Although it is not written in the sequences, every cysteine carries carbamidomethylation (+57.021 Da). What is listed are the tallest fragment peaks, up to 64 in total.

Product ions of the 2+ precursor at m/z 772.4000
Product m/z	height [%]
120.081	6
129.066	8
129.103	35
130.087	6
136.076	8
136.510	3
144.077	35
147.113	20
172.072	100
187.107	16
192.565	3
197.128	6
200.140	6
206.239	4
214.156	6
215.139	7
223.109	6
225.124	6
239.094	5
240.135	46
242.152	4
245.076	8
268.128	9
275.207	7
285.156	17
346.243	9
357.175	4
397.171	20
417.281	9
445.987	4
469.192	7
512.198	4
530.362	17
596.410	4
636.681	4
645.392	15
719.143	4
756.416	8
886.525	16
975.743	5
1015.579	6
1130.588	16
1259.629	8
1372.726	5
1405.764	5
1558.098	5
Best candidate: [Carbamyl]-QLEDELQDLAAKK
Match confidence: high, 99%
PTMs: carbamylation on the N-terminus
Chemical formula: C65H110N18O25
Theoretical neutral mass: 1542.7890 Da
Error: -2.3 ppm
Protein match: Serine/threonine-protein kinase MRCK beta (CDC42BPB, Q9Y5S2)
Position in protein: 796-808
Taxon: Homo sapiens
Observed mass: 1542.785 Da
Peak identities: 172.07 b1, 129.10 y1-H2O, 144.08 a1, 147.11 y1, 397.17 b3-NH3, 530.36 y5, 285.16 b2, 1130.59 y10, 886.53 y8, 645.39 y6, 417.28 y4, 268.13 b2-NH3, 346.24 y3, 245.08 int ED, 1259.63 y11, 756.42 y7-NH3, 275.21 y2, 1015.58 y9, 200.14 int AK, 130.09 y1-NH3, 1372.73 y12, 512.20 b4-NH3, 357.18 int LQD

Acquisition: The sample analysed here came from Homo sapiens. The sample: material: lung tissue; clinical group: lung squamous cell carcinoma tumor; method: label-free LC-MS/MS, Q Exactive, basic reversed-phase fractionation; fraction: bRPLC fraction 04. Cleaved with trypsin. The fragmentation method was HCD.